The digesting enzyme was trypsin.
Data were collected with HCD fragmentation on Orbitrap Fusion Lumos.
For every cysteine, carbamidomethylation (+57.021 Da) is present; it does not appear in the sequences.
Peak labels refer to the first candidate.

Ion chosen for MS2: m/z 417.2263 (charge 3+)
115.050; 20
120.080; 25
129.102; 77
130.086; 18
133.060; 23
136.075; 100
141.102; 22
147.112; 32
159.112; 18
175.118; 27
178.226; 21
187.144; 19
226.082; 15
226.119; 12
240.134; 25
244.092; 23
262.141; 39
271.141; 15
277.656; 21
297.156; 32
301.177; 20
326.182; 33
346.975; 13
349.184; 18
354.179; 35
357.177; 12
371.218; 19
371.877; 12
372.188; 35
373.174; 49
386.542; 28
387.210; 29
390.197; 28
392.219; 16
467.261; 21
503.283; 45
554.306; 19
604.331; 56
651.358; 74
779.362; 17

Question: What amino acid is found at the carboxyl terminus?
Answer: Arginine, symbol R.

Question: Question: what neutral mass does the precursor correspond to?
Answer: It is 1248.657 Da, since (m/z − 1.00728) × 3 gives that value.

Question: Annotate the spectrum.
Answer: 175.12 -> y1; 554.31 -> y4; 277.66 -> y4++; 651.36 -> y5; 326.18 -> y5++; 244.09 -> b2; 226.08 -> b2-H2O

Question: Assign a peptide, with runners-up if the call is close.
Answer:
- DQK[+114.0429]LPHLER [highly likely, 95%]

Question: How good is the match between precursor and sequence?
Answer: Error in ppm: -0.3 (calculated m/z 417.2264).

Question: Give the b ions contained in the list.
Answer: b2.